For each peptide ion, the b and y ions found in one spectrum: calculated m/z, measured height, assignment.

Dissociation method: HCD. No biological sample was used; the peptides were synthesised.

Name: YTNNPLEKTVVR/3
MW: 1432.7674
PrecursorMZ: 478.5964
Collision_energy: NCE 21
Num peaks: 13
265.1183 19 b_2
274.1874 3 y_2
301.7029 2 y_5^2+
373.2558 2 y_3
471.2926 13 y_8^2+
474.3035 4 y_4
493.2041 2 b_4
528.3140 9 y_9^2+
585.3355 100 y_10^2+
602.3984 2 y_5
635.8593 70 y_11^2+
731.4410 2 y_6
941.5778 2 y_8

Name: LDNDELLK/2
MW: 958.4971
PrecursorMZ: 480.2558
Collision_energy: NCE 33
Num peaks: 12
147.1128 25 y_1
229.1183 20 b_2
260.1969 24 y_2
343.1612 2 b_3
373.2809 15 y_3
458.1881 3 b_4
502.3235 15 y_4
587.2308 17 b_5
617.3505 12 y_5
700.3148 4 b_6
731.3934 54 y_6
846.4203 100 y_7

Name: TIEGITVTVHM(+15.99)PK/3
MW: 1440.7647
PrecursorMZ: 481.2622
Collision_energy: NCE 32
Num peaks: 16
147.1128 34 y_1
215.1390 72 b_2
244.1656 27 y_2
364.6916 15 y_6^2+
391.2010 36 y_3
401.2031 14 b_4
414.2258 16 y_7^2+
464.7497 43 y_8^2+
521.2917 52 y_9^2+
528.2599 44 y_4
549.8024 34 y_10^2+
614.3237 35 y_11^2+
627.3283 31 y_5
728.3760 100 y_6
827.4444 40 y_7
928.4921 58 y_8

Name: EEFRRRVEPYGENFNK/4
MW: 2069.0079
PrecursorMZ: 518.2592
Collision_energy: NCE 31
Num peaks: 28
147.1128 98 y_1
259.0925 2 b_2
261.1557 33 y_2
292.1596 8 b_6^3+
325.1824 5 b_7^3+
368.1966 84 b_8^3+
400.5475 51 b_9^3+
408.2242 19 y_3
437.7357 7 b_6^2+
454.9019 22 b_10^3+
473.9091 33 b_11^3+
484.7273 4 y_8^2+
487.2700 7 b_7^2+
516.9233 83 b_12^3+
522.2671 28 y_4
551.7913 26 b_8^2+
554.9376 100 b_13^3+
600.3176 11 b_9^2+
603.9604 11 b_14^3+
641.9747 8 b_15^3+
681.8493 8 b_10^2+
708.3311 26 y_6
710.3600 32 b_11^2+
774.8813 47 b_12^2+
831.9028 70 b_13^2+
871.3945 4 y_7
905.4370 8 b_14^2+
968.4472 9 y_8

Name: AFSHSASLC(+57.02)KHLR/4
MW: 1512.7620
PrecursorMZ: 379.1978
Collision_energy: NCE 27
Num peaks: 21
175.1190 22 y_1
213.1346 19 y_3^2+
219.1128 7 b_2
277.1821 4 y_4^2+
288.2030 18 y_2
357.1974 21 y_5^2+
403.5487 83 y_10^3+
413.7394 10 y_6^2+
425.2619 44 y_3
432.5594 100 y_11^3+
457.2555 22 y_7^2+
481.5822 75 y_12^3+
492.7740 20 y_8^2+
536.2900 99 y_9^2+
553.3569 24 y_4
604.8195 22 y_10^2+
648.3355 14 y_11^2+
713.3875 19 y_5
826.4716 5 y_6
913.5037 6 y_7
1071.5728 4 y_9

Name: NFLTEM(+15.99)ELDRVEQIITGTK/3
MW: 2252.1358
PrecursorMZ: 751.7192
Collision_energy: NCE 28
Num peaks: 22
147.1128 2 y_1
248.1605 2 y_2
262.1186 33 b_2
305.1819 4 y_3
375.2027 26 b_3
406.2296 8 y_4
476.2504 4 b_4
519.3137 5 y_5
572.8379 4 y_10^2+
630.3513 4 y_11^2+
632.3978 2 y_6
633.2952 2 b_10^2+
686.8934 4 y_12^2+
751.4147 17 y_13^2+
760.4564 5 y_7
824.9324 15 y_14^2+
889.4537 27 y_15^2+
939.9775 100 y_16^2+
994.4550 1 b_8
996.5195 91 y_17^2+
1070.0537 2 y_18^2+
1144.6685 2 y_10

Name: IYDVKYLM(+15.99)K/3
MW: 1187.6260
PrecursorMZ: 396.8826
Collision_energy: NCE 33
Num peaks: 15
147.1128 92 y_1
277.1547 21 b_2
294.1482 67 y_2
349.6989 24 y_5^2+
392.1816 12 b_3
399.2331 34 y_6^2+
407.2323 42 y_3
456.7466 21 y_7^2+
538.2783 18 y_8^2+
570.2956 100 y_4
619.3450 32 b_5
698.3906 68 y_5
782.4083 10 b_6
797.4590 21 y_6
912.4859 17 y_7

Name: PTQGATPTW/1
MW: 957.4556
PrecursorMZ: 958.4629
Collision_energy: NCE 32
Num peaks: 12
199.1077 69 b_2
205.0972 11 y_1
306.1448 29 y_2
327.1663 61 b_3
384.1878 43 b_4
403.1976 100 y_3
455.2249 59 b_5
504.2453 48 y_4
556.2725 71 b_6
653.3253 8 b_7
754.3730 7 b_8
760.3624 8 y_7

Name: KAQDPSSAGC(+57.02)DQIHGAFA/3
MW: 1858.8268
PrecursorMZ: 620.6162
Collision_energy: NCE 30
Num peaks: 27
110.0708 22 Imm-H
200.1394 4 b_2
237.1234 53 y_2
270.6425 3 b_5^2+
328.1979 11 b_3
421.7038 8 b_9^2+
443.2249 59 b_4
502.2408 33 y_5
509.7242 5 y_9^2+
538.2349 5 y_10^2+
540.2776 4 b_5
615.3250 34 y_6
627.3097 20 b_6
714.3417 39 b_7
743.3835 11 y_7
748.3334 20 b_14^2+
776.8441 42 b_15^2+
785.3788 32 b_8
812.3626 100 b_16^2+
842.4003 20 b_9
858.4105 33 y_8
885.8969 25 b_17^2+
1018.4411 11 y_9
1075.4625 20 y_10
1117.4579 4 b_11
1245.5165 4 b_12
1358.6005 5 b_13

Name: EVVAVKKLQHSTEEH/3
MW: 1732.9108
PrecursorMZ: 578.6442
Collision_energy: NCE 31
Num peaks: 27
156.0768 100 y_1
229.1183 62 b_2
258.1085 2 y_4^2+
285.1194 19 y_2
328.1867 15 b_3
370.1539 11 y_6^2+
399.2238 12 b_4
414.1619 4 y_3
434.1832 2 y_7^2+
490.7253 7 y_8^2+
515.2096 10 y_4
554.7727 18 y_9^2+
566.8455 5 b_10^2+
602.2416 24 y_5
618.8202 50 y_10^2+
668.3544 44 y_11^2+
703.8730 82 y_12^2+
725.4066 8 b_13^2+
739.3005 19 y_6
753.4072 96 y_13^2+
789.9279 16 b_14^2+
802.9414 2 y_14^2+
867.3591 4 y_7
980.4432 10 y_8
995.6248 2 b_9
1108.5382 6 y_9
1236.6332 3 y_10